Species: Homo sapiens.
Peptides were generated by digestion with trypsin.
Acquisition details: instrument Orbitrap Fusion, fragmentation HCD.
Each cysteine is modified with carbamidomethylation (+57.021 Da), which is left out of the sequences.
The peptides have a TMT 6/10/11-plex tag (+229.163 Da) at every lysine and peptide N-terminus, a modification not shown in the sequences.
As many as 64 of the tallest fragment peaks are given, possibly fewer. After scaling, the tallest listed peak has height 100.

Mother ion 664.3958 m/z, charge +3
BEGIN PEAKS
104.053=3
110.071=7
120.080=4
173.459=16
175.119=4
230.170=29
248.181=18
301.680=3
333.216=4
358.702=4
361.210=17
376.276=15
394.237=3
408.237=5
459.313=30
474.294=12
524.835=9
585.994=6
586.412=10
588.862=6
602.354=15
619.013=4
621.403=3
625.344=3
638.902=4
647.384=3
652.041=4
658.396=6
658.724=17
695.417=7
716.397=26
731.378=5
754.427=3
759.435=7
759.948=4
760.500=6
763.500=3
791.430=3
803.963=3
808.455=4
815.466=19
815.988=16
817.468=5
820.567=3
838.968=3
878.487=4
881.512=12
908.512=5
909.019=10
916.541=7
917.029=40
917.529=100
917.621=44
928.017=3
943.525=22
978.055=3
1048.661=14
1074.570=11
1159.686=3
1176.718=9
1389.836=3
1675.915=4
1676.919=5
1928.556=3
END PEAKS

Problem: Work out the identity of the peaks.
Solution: y(1) at 376.276 | y(3) at 820.567 | y(4) at 917.621 | y(4)++ at 459.313 | y(5) at 1048.661 | y(5)++ at 524.835 | y(6) at 1176.718 | y(6)++ at 588.862 | y(8) at 1389.836 | y(8)++ at 695.417 | y(10)++ at 815.988 | b(1) at 361.210 | b(2) at 474.294 | b(3) at 602.354 | b(4) at 716.397 | b(5) at 815.466 | b(6) at 943.525 | b(7) at 1074.570 | b(10)++ at 808.455 | y(6)-NH3 at 1159.686 | a(1) at 333.216 | prec-H2O+++ at 658.396 | prec-NH3+++ at 658.724 | imm M at 104.053 | intact tag at 230.170

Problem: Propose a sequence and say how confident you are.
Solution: MLQNVQMPSKK (confident)

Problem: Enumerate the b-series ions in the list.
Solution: b1, b2, b3, b4, b5, b6, b7 and b10.